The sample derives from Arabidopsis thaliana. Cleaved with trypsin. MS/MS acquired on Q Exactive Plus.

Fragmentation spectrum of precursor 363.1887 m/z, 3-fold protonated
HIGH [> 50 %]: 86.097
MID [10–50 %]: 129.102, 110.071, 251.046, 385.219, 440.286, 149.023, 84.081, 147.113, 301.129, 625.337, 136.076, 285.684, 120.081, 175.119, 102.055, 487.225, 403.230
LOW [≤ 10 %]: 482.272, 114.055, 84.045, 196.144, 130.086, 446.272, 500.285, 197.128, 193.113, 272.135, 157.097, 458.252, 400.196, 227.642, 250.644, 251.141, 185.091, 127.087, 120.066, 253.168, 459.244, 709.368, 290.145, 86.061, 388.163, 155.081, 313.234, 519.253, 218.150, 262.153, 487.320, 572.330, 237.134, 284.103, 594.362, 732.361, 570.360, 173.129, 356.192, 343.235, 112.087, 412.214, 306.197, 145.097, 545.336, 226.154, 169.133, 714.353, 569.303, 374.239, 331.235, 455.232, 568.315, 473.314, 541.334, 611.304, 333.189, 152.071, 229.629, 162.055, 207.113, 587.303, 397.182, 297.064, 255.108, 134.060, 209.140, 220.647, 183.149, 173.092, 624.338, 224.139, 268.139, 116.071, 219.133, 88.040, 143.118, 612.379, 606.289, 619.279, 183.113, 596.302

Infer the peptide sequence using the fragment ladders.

Converting the precursor at m/z 363.1887 (3+) to neutral mass gives 1086.544 Da.

y ions, from the C-terminus, starting at water plus a proton (19.018):
y1 120.066: +101.048 = T
y2 219.133: +99.067 = V
y3 356.192: +137.059 = H
y4 519.253: +163.061 = Y
y5 606.289: +87.036 = S
Between the last y ion and the whole peptide (MH+): 481.26 = an unassigned stretch

With a proton (1.007) as the starting point, the b ladder from the N-terminus reads:
b(n) 385.219: +384.212 = an unassigned stretch
b(n) 482.272: +97.053 = P
b(n) 569.303: +87.031 = S
b(n) 732.361: +163.058 = Y
From the final b ion to the full peptide (MH+, water subtracted): 337.18 = an unassigned stretch

That gives <gap 384.212>PSYHVT; these steps do not settle the rest.

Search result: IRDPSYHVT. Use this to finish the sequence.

IRD accounts for the 384.212 gap (calc. 384.212).
Total: 1086.546 Da calculated, 1086.544 Da from the precursor.

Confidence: 99%
Interpreted peaks: y1 at 120.066, y2 at 219.133, y3 at 356.192, y4 at 519.253, y5 at 606.289, b3 at 385.219, b3++ at 193.113, b4 at 482.272, b5 at 569.303, b6 at 732.361, y1-H2O at 102.055, b2-NH3 at 253.168, b2-NH3++ at 127.087, b6-H2O at 714.353, internal SYH at 388.163, internal YHV at 400.196, internal SYHV at 487.225, imm L/I at 86.097, imm D at 88.040, imm H at 110.071, imm R-NH3 at 112.087, imm Y at 136.076